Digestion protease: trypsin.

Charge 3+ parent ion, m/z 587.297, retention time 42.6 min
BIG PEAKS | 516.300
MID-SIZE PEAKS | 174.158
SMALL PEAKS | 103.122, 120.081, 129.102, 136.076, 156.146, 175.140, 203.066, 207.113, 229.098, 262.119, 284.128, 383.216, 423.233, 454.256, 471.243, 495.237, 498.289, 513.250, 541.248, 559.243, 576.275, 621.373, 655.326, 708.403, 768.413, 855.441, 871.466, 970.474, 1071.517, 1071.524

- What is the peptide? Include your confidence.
  - LSFNNITDSISNAAHR [confident, 99%]

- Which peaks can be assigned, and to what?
  383.216 y3, 454.256 y4, 655.326 y6, 768.413 y7, 855.441 y8, 970.474 y9, 1071.517 y10, 576.275 b5, 559.243 b5-17, 120.081 imm F